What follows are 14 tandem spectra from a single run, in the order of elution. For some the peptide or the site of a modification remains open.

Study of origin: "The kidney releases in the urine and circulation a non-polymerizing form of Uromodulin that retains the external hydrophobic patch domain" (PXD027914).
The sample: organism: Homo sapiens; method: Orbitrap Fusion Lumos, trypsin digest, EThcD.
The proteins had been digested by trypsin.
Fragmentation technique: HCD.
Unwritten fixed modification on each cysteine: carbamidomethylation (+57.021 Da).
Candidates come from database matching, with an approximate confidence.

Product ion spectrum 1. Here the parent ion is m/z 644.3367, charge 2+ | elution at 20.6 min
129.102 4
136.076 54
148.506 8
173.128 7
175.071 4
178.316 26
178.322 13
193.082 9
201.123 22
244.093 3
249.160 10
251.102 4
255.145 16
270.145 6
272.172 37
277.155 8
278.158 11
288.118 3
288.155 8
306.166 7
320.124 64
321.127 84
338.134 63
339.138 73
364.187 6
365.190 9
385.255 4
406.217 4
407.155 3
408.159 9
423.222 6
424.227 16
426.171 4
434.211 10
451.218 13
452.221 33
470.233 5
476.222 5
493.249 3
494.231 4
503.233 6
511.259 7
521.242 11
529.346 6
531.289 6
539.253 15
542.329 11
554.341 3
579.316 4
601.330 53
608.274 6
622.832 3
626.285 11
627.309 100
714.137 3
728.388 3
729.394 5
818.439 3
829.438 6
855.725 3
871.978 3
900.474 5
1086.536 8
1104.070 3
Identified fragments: {"542.329": "y5", "728.388": "y7 +GE", "829.438": "y8 +T", "900.474": "y9 +A", "1086.536": "y11 +GE", "201.123": "b2 +LS", "129.102": "y1-18", "406.217": "y8-18^2", "173.128": "a2", "729.394": "y7 isotope"}
Proposed sequence: LSGEATGEPLQGK at M+1
Match confidence: about even, 50%
Measured neutral mass: 1286.659 Da (M+1 peak)

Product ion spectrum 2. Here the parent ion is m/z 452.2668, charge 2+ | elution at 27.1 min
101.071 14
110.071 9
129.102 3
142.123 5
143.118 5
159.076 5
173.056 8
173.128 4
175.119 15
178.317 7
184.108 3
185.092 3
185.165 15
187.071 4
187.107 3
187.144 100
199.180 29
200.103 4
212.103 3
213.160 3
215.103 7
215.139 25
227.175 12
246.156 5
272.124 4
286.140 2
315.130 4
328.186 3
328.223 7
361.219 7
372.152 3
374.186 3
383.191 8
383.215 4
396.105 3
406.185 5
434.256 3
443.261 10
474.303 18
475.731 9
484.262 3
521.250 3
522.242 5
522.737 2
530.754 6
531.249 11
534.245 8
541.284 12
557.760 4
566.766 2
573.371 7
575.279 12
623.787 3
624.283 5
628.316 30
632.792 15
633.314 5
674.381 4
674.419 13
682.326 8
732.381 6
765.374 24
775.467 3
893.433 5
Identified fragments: {"175.119": "y1 +R", "361.219": "y3 +SV", "474.303": "y4 +L", "573.371": "y5 +V", "674.419": "y6 +T", "775.467": "y7 +T", "212.103": "b2-18", "101.071": "a1", "443.261": "p-18^2"}
Proposed sequence: QTTVLSVR
Match confidence: highly likely, 95%
Elemental formula: C38H70N12O13; Matched intensity: 15%; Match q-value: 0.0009; Measured neutral mass: 902.519 Da

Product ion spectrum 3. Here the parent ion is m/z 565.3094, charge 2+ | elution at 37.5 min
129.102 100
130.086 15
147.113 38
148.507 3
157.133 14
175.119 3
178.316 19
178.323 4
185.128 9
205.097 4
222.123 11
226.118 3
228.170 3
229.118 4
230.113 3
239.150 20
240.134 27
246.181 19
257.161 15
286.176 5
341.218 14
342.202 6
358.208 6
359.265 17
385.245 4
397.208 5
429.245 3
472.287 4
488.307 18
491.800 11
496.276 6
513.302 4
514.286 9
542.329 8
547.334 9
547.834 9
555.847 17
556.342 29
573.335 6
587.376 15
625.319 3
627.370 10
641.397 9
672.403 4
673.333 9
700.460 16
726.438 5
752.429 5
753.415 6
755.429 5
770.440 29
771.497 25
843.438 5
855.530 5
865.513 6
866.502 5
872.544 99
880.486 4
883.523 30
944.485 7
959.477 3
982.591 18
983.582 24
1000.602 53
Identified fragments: {"147.113": "y1 +K", "341.218": "y3 +PP", "673.333": "y6 +NAM(+15.99)", "843.438": "y8 +GI", "944.485": "y9 +T", "185.128": "b2 +AI", "286.176": "b3 +T", "129.102": "y1-18", "130.086": "y1-17", "880.486": "y9-64", "157.133": "a2"}
Proposed sequence: AITGINAM(+15.99)PPK at M+1
Match confidence: less likely, 30%
Alternative assignments: AITGINSMPPK at M+1, less likely, 20%; AITGLNAM(+15.99)PPK at M+1, less likely, 10%
Measured neutral mass: 1128.604 Da (M+1 peak)

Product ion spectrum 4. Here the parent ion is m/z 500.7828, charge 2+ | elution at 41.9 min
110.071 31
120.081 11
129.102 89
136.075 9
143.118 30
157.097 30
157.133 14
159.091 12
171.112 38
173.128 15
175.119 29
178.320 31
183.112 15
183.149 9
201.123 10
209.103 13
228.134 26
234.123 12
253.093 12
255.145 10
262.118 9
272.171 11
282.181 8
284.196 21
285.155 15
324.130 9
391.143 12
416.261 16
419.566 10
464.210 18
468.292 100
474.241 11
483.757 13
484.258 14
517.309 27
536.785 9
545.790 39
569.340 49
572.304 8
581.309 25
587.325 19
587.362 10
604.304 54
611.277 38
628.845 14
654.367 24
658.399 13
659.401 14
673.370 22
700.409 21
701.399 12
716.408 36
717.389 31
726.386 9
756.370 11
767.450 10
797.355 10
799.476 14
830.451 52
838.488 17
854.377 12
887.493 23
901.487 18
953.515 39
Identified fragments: {"175.119": "y1 +R", "272.171": "y2 +P", "468.292": "y4 +PV", "569.340": "y5 +T", "716.408": "y6 +F", "830.451": "y7 +N", "901.487": "y8 +A", "171.112": "b2 +VA", "285.155": "b3 +N", "255.145": "y2-17", "143.118": "a2", "120.081": "immonium F"}
Proposed sequence: VANFTPVPR
Match confidence: almost certain, 99%
Elemental formula: C46H73N13O12; Matched intensity: 29%; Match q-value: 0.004; Measured neutral mass: 999.551 Da

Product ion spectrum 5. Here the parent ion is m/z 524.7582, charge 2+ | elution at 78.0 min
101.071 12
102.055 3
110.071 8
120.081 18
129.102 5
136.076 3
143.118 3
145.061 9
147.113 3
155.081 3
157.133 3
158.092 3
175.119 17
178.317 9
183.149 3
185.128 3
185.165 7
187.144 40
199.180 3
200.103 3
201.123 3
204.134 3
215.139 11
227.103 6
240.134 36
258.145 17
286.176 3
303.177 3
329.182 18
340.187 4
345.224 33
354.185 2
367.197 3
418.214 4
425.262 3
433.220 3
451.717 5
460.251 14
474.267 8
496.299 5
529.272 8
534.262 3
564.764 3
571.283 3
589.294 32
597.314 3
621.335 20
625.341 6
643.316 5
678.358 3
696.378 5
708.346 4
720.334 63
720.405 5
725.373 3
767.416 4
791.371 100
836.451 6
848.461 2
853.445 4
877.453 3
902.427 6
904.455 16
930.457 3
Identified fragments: {"175.119": "y1 +R", "345.224": "y3 +GL", "460.251": "y4 +D", "589.294": "y5 +E", "720.334": "y6 +M", "791.371": "y7 +A", "904.455": "y8 +I", "145.061": "b1 +(+43.01)-T", "258.145": "b2 +I", "329.182": "b3 +A", "158.092": "y1-17", "571.283": "y5-18", "240.134": "b2-18", "157.133": "int. IA-28", "185.128": "int. IA", "102.055": "immonium E"}
Proposed sequence: (+43.01)-TIAMEDGLR
Match confidence: highly likely, 90%
Elemental formula: C42H73N13O16S; Matched intensity: 57%; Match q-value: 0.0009; Measured neutral mass: 1047.502 Da

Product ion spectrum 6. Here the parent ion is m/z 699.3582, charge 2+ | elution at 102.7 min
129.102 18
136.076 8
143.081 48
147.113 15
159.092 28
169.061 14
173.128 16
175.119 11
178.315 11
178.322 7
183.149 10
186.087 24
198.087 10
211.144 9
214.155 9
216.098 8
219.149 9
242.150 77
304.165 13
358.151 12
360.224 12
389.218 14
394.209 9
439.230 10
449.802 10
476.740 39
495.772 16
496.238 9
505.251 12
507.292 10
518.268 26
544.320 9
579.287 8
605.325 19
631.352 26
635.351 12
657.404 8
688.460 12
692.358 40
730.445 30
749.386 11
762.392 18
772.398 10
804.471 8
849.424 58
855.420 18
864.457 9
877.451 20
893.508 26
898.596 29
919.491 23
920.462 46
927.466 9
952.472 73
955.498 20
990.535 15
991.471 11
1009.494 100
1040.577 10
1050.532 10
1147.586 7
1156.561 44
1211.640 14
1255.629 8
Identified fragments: {"147.113": "y1 +K", "605.325": "y6", "692.358": "y7 +S", "855.420": "y8 +Y", "952.472": "y9 +P", "476.740": "y9^2", "1009.494": "y10 +G", "505.251": "y10^2", "1156.561": "y11 +F", "1255.629": "y12 +V", "143.081": "b1 +(+43.01)-V", "242.150": "b2 +V", "389.218": "b3 +F", "129.102": "y1-18", "214.155": "a2", "198.087": "int. NT-18", "216.098": "int. NT", "304.165": "int. VFG", "136.076": "immonium Y"}
Proposed sequence: (+43.01)-VVFGPYSGSNTVK
Match confidence: highly likely, 85%
Elemental formula: C63H96N16O20; Matched intensity: 45%; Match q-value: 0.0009; Measured neutral mass: 1396.702 Da

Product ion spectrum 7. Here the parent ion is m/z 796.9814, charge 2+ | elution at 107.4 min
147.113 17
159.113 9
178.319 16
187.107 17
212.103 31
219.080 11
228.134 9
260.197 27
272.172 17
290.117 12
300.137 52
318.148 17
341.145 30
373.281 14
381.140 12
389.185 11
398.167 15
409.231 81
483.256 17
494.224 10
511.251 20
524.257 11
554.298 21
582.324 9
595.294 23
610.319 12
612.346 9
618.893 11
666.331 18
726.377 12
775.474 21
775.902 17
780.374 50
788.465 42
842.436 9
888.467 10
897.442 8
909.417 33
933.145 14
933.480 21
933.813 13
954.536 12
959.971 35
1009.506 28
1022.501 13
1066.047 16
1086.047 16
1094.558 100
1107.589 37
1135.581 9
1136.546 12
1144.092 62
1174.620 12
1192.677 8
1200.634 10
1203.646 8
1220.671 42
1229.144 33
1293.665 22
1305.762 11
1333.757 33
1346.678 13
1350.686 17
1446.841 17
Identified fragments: {"147.113": "y1 +K", "260.197": "y2 +L", "373.281": "y3 +I", "618.893": "y11^2", "228.134": "b2 +(+43.01)-IA", "612.346": "b5 +EVR", "1107.589": "b10", "554.298": "b10^2", "1220.671": "b11 +I", "1333.757": "b12 +I", "1446.841": "b13 +L", "1203.646": "b11-17", "1192.677": "a11", "1305.762": "a12", "788.465": "p-17^2"}
Proposed sequence: (+43.01)-IAEVRPQVNGIILK
Match confidence: more likely than not, 75%
Measured neutral mass: 1591.948 Da

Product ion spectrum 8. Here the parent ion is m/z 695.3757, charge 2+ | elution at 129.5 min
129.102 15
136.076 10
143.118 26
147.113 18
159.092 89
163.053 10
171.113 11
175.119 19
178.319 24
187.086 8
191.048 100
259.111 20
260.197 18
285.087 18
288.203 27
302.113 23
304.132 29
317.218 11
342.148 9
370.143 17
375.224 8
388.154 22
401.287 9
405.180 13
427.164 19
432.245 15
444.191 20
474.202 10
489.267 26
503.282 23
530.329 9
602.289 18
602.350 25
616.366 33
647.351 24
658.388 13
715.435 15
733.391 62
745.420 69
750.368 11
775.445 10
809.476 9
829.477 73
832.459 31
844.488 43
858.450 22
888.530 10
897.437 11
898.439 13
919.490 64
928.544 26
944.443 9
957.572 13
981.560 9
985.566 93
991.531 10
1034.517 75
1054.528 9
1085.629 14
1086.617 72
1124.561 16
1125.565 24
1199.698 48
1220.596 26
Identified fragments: {"147.113": "y1 +K", "317.218": "y3 +AV", "432.245": "y4 +D", "503.282": "y5 +A", "616.366": "y6 +L", "715.435": "y7 +V", "829.477": "y8 +N", "928.544": "y9 +V", "985.566": "y10 +G", "1086.617": "y11 +T", "1199.698": "y12 +L", "191.048": "b1 +(+43.01)-M(+15.99)", "304.132": "b2 +L", "405.180": "b3 +T", "129.102": "y1-18", "444.191": "b4-18", "163.053": "a1"}
Proposed sequence: (+43.01)-M(+15.99)LTGVNVLADAVK
Match confidence: highly likely, 90%
Elemental formula: C59H104N16O20S; Matched intensity: 37%; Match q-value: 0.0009; Measured neutral mass: 1388.737 Da

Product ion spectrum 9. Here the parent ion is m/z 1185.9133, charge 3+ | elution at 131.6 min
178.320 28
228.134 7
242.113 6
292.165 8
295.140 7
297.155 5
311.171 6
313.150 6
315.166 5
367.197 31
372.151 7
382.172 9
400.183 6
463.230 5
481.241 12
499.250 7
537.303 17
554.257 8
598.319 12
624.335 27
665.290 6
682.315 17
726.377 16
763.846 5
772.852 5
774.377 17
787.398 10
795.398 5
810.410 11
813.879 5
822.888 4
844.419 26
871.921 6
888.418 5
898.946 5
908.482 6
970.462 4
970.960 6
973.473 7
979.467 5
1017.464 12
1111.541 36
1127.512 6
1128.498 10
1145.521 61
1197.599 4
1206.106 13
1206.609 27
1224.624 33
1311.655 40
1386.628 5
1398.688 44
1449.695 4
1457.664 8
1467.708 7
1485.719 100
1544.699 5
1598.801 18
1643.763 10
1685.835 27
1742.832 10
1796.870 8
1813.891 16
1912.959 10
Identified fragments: {"367.197": "y3 +GYK", "537.303": "y5 +GI", "624.335": "y6 +S", "787.398": "y7 +Y", "844.419": "y8 +G", "1111.541": "y11 +N(-17.03)GI", "1224.624": "y12 +L", "1311.655": "y13 +S", "1398.688": "y14 +S", "1485.719": "y15 +S", "1598.801": "y16 +I", "1685.835": "y17 +S", "1813.891": "y18 +Q", "1912.959": "y19 +V", "1206.106": "y25^2", "774.377": "b7", "888.418": "b8 +N", "1017.464": "b9 +E", "1145.521": "b10 +Q", "1386.628": "b13 +PGS", "1457.664": "b14 +A", "1544.699": "b15 +S", "772.852": "b15^2", "1643.763": "b16 +V", "1742.832": "b17 +V", "871.921": "b17^2", "979.467": "b19^2 +QS", "292.165": "y2-18", "499.250": "y10-17^2", "1206.609": "y12-18", "1467.708": "y15-18", "1796.870": "y18-17", "898.946": "y18-17^2", "1197.599": "y25-17^2", "1127.512": "b10-18", "1128.498": "b10-17", "763.846": "b15-18^2", "813.879": "b16-17^2", "970.462": "b19-18^2", "970.960": "b19-17^2", "228.134": "int. VQ", "242.113": "int. PGS", "297.155": "int. VQS-18", "311.171": "int. PNV", "313.150": "int. PGSA", "315.166": "int. VQS", "372.151": "int. NEQ", "400.183": "int. PGSAS", "554.257": "int. PNVNE", "682.315": "int. PNVNEQ"}
Proposed sequence: GDYKPNVNEQPGSASVVQSISSSLN(-17.03)GIGYSGIGYK
Match confidence: more likely than not, 70%
Measured neutral mass: 3554.718 Da

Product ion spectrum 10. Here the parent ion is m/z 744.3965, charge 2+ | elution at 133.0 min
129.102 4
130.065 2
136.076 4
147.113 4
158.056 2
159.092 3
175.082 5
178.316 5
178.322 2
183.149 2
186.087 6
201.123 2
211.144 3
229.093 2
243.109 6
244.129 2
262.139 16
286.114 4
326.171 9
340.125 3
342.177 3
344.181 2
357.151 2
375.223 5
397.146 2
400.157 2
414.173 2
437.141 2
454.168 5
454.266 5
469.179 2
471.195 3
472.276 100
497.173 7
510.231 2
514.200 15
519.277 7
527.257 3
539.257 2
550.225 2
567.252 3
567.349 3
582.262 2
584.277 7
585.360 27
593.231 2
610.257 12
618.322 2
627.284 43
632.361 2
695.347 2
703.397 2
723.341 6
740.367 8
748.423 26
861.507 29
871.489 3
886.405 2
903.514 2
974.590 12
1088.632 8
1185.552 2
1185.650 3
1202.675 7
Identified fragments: {"147.113": "y1 +K", "262.139": "y2 +D", "375.223": "y3 +L", "472.276": "y4 +P", "585.360": "y5 +L", "748.423": "y6 +Y", "861.507": "y7 +L", "974.590": "y8 +L", "1088.632": "y9 +N", "1202.675": "y10 +N", "158.056": "b2 +(+43.01)-GG", "286.114": "b3 +Q", "400.157": "b4 +N", "514.200": "b5 +N", "627.284": "b6 +L", "740.367": "b7 +L", "129.102": "y1-18", "244.129": "y2-18", "454.266": "y4-18", "567.349": "y5-18", "1185.650": "y10-17", "497.173": "b5-17", "610.257": "b6-17", "723.341": "b7-17", "886.405": "b8-17", "183.149": "int. LP-28", "186.087": "int. GQ", "211.144": "int. LP", "229.093": "int. NN", "243.109": "int. QN", "326.171": "int. PLD", "342.177": "int. NNL", "357.151": "int. QNN", "414.173": "int. GQNN", "136.076": "immonium Y"}
Proposed sequence: (+43.01)-GGQNNLLYLPLDK
Match confidence: highly likely, 85%
Elemental formula: C66H106N18O21; Matched intensity: 83%; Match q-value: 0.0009; Measured neutral mass: 1486.778 Da

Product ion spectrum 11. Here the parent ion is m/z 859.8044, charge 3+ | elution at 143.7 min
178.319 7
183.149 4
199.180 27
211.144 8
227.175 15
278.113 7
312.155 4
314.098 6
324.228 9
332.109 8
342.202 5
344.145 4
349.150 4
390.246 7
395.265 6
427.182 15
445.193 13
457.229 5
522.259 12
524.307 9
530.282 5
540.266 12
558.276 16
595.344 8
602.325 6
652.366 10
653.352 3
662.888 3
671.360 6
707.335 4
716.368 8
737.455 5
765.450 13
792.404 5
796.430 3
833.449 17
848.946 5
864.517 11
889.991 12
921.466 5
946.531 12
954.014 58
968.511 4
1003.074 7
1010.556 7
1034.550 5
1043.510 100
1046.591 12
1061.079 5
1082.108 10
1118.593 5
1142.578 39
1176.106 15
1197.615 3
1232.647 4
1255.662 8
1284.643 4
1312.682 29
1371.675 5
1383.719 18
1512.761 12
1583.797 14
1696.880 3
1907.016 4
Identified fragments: {"390.246": "y3 +KSR", "602.325": "y5 +PD", "716.368": "y6 +N", "1043.510": "y9 +PTE", "522.259": "y9^2", "1142.578": "y10 +V", "1255.662": "y11 +I", "1312.682": "y12 +G", "1383.719": "y13 +A", "1512.761": "y14 +E", "1583.797": "y15 +A", "792.404": "y15^2", "1696.880": "y16 +L", "848.946": "y16^2", "1907.016": "y18 +PL", "954.014": "y18^2", "1010.556": "y19^2 +L", "1061.079": "y20^2 +T", "1118.593": "y21^2 +D", "1176.106": "y22^2 +D", "1232.647": "y23^2 +L", "227.175": "b2 +IL", "342.202": "b3 +D", "457.229": "b4 +D", "558.276": "b5 +T", "671.360": "b6 +L", "540.266": "b5-18", "653.352": "b6-18", "199.180": "a2", "530.282": "a5", "183.149": "int. LP-28", "211.144": "int. LP", "314.098": "int. DDT-18", "324.228": "int. LPL", "332.109": "int. DDT", "344.145": "int. LDD", "395.265": "int. PLLA", "445.193": "int. LDDT", "524.307": "int. PLLAE", "595.344": "int. PLLAEA"}
Proposed sequence: ILDDTLPLLAEAGIVPTENPDKSR
Match confidence: highly likely, 90%
Elemental formula: C113H189N29O39; Matched intensity: 75%; Measured neutral mass: 2576.391 Da

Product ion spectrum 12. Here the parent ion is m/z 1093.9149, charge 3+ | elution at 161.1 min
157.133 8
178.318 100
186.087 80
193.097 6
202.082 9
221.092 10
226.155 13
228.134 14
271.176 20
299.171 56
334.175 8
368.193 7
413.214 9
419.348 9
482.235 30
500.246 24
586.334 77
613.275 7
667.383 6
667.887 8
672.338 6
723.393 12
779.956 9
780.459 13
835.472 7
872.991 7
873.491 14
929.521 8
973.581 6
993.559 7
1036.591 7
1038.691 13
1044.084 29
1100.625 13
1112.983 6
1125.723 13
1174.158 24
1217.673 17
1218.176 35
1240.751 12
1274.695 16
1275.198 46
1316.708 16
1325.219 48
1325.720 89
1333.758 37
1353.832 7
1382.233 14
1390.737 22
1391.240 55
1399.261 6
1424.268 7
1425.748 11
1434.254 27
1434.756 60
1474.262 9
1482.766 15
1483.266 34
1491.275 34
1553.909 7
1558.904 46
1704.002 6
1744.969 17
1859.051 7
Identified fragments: {"586.334": "y5", "723.393": "y6 +H", "1036.591": "y9 +LSL", "1333.758": "y12 +PTV", "667.383": "y12^2", "1558.904": "y14 +PK", "779.956": "y14^2", "1744.969": "y16 +GE", "872.991": "y16^2", "929.521": "y17^2 +L", "993.559": "y18^2 +Q", "1044.084": "y19^2 +T", "1100.625": "y20^2 +I", "1174.158": "y21^2 +F", "1217.673": "y22^2 +S", "1274.695": "y23^2 +N", "1325.219": "y24^2 +T", "1390.737": "y25^2 +M", "1434.254": "y26^2 +S", "1491.275": "y27^2 +N", "186.087": "b2 +(+43.01)-AA", "299.171": "b3 +L", "413.214": "b4 +N", "500.246": "b5 +S", "835.472": "y15-18^2", "1316.708": "y24-17^2", "1382.233": "y25-17^2", "1425.748": "y26-17^2", "1482.766": "y27-17^2", "482.235": "b5-18", "613.275": "b6-18", "271.176": "a3", "202.082": "int. NS", "226.155": "int. PK", "228.134": "int. LN", "667.887": "y12^2 isotope", "780.459": "y14^2 isotope", "1218.176": "y22^2 isotope", "1275.198": "y23^2 isotope", "1325.720": "y24^2 isotope", "1391.240": "y25^2 isotope", "1434.756": "y26^2 isotope", "1483.266": "y27-17^2 isotope"}
Proposed sequence: (+43.01)-AALNSMTNSFITQLGEPKPTVLSLHPGWVK
Match confidence: highly likely, 85%
Elemental formula: C148H235N39O43S; Matched intensity: 81%; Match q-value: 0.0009; Measured neutral mass: 3278.723 Da

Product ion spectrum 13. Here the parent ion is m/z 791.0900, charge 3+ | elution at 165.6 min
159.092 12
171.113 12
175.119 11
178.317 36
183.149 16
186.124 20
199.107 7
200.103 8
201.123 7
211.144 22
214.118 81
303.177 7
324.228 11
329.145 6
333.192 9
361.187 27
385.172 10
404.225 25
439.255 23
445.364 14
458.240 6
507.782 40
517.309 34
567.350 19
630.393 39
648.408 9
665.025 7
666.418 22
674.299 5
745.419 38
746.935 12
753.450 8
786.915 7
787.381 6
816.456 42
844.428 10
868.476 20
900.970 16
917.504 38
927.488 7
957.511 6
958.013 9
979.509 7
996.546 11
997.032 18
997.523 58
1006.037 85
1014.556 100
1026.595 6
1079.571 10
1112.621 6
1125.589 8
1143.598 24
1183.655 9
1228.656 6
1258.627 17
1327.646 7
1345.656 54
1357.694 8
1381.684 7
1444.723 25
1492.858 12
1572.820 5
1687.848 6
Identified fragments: {"175.119": "y1 +R", "303.177": "y2 +Q", "404.225": "y3 +T", "517.309": "y4 +L", "630.393": "y5 +L", "745.419": "y6 +D", "816.456": "y7 +A", "917.504": "y8 +T", "1014.556": "y9 +P", "507.782": "y9^2", "1143.598": "y10 +E", "1258.627": "y11 +D", "1345.656": "y12 +S", "1444.723": "y13 +V", "1572.820": "y14 +K", "786.915": "y14^2", "1687.848": "y15 +D", "844.428": "y15^2", "900.970": "y16^2 +L", "957.511": "y17^2 +L", "1006.037": "y18^2 +P", "1079.571": "y19^2 +F", "214.118": "b2 +(+43.01)-GI", "361.187": "b3 +F", "458.240": "b4 +P", "1026.595": "b9", "1228.656": "b11 +SD", "1357.694": "b12 +E", "996.546": "y9-18", "997.523": "y9-17", "1125.589": "y10-18", "1327.646": "y12-18", "997.032": "y18-18^2", "186.124": "a2", "333.192": "a3", "171.113": "int. PT-28", "183.149": "int. PL-28", "199.107": "int. PT", "211.144": "int. PL", "324.228": "int. PLL", "385.172": "int. PTAD", "439.255": "int. PLLD", "567.350": "int. PLLDK", "666.418": "int. PLLDKV", "958.013": "y17^2 isotope"}
Proposed sequence: (+43.01)-GIFPLLDKVSDEPTADLLTQR
Match confidence: about even, 45%
Alternative assignments: (+43.01)-GLFPLLDKVSDEPTADLLTQR, about even, 45%
Measured neutral mass: 2370.248 Da

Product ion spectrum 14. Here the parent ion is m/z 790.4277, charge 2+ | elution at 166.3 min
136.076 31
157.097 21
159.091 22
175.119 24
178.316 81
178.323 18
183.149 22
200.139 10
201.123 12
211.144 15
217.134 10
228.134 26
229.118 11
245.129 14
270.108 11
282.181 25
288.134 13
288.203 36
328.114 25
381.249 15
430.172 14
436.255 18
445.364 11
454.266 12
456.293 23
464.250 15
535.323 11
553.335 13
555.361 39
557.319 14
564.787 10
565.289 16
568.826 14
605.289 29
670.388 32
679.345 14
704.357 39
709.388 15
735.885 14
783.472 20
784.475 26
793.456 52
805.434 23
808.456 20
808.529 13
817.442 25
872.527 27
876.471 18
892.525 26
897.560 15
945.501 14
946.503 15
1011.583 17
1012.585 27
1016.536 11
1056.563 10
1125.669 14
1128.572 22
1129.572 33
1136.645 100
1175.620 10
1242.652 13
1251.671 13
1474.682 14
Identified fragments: {"175.119": "y1 +R", "793.456": "y7", "892.525": "y8 +V", "1136.645": "y10 +PF", "568.826": "y10^2", "1251.671": "y11 +D", "157.097": "b1 +(+43.01)-I", "228.134": "b2 +A", "200.139": "a2"}
Proposed sequence: (+43.01)-IATDPFVGTLTFVR
Match confidence: highly likely, 85%
Elemental formula: C73H114N18O21; Matched intensity: 21%; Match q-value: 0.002; Measured neutral mass: 1578.841 Da